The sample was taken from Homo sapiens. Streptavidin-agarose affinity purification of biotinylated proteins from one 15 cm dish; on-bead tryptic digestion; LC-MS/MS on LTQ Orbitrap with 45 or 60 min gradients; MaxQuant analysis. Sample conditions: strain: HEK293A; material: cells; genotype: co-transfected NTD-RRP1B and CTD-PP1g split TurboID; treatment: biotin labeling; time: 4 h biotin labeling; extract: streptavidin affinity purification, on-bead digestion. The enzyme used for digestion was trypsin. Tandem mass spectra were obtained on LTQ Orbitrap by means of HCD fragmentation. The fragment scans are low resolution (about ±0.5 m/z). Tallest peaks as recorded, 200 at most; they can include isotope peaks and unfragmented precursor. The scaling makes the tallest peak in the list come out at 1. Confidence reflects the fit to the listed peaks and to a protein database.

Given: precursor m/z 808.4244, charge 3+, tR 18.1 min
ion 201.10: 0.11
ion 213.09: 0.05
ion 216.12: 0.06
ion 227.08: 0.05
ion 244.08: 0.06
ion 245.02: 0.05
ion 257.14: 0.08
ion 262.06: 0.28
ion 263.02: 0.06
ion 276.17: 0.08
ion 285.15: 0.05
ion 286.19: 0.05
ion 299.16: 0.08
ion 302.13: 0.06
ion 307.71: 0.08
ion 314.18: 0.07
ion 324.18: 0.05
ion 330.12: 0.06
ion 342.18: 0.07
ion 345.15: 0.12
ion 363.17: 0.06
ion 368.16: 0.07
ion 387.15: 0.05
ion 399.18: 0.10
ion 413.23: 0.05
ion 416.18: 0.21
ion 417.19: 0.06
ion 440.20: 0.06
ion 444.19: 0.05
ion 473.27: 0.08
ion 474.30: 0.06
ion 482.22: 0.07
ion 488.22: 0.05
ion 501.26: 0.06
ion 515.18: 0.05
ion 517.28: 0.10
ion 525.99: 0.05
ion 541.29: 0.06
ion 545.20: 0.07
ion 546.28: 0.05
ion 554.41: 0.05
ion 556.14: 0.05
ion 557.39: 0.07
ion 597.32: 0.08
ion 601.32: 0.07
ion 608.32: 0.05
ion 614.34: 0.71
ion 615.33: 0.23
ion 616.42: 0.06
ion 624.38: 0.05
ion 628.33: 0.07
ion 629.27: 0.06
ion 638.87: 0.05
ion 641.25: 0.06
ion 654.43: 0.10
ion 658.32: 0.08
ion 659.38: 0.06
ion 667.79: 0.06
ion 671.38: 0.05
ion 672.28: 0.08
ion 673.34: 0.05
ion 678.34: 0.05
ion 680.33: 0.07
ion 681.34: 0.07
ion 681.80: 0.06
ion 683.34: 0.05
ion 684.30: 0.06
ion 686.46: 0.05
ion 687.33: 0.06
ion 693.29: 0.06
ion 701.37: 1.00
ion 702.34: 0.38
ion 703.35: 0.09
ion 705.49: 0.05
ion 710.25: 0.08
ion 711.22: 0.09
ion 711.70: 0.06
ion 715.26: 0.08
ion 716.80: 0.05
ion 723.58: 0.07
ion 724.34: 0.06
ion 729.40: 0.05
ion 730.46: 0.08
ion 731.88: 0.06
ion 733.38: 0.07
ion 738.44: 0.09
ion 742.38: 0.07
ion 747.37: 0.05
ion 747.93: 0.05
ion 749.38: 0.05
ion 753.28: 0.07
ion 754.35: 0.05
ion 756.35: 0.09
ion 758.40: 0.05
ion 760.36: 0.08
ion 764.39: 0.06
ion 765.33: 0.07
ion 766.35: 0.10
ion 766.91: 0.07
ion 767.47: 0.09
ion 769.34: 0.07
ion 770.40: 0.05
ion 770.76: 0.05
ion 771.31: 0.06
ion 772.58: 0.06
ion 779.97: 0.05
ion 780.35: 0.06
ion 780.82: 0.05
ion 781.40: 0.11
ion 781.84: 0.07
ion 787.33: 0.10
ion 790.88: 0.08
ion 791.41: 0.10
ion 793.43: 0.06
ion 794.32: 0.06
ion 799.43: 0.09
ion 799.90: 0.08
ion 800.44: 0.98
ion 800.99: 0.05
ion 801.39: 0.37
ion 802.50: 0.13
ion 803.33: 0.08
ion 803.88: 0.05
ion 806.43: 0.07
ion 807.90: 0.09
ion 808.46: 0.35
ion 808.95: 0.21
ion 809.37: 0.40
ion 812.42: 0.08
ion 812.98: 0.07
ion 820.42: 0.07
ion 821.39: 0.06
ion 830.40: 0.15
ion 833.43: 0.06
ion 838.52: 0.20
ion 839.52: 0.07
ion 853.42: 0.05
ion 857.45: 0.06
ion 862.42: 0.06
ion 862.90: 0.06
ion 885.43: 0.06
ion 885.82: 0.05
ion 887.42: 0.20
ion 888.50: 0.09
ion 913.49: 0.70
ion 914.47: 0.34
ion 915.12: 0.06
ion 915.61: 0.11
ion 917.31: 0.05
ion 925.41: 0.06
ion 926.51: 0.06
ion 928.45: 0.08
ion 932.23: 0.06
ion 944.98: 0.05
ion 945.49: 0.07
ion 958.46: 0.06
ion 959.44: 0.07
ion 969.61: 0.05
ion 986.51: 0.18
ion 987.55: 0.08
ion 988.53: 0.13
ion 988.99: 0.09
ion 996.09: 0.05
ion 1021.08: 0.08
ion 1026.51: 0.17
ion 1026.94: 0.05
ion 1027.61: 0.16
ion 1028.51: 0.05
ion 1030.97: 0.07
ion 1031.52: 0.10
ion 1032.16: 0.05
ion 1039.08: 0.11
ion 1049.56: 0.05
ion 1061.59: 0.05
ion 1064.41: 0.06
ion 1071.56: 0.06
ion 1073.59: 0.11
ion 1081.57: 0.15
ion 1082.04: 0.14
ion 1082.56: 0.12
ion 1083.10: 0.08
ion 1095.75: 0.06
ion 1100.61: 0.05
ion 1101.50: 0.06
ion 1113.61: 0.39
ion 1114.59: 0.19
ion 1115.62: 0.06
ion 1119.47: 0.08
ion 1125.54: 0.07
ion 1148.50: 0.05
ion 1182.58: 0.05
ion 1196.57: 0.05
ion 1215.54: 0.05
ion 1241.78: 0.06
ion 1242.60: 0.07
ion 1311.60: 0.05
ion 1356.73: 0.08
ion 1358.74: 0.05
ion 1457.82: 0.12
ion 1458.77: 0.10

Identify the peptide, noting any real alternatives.
NM(+15.99)TAEFKKTDKSILVSPTGPSR
Certainty: secure, 99%
Close rivals: nothing close

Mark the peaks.
262.06: b2 or y2, 345.15: b3-H2O, 363.17: b3, 399.18: y4-NH3, 416.18: y4, 517.28: y5, 597.32: y6-NH3, 614.34: y6, 615.33: y6 iso1, 701.37: y7, 702.34: y7 iso1, 710.25: b6, 756.35: b13++, 800.44: y8, 913.49: y9, 914.47: y9 iso1, 986.51: y18-H2O++, 1026.51: y10, 1031.52: y19++, 1081.57: b20++ or y20++, 1113.61: y11, 1114.59: y11 iso1, 1182.58: b10, 1241.78: y12, 1356.73: y13, 1457.82: y14, 1458.77: y14 iso1

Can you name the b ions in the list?
b3, b6, b10 and b13.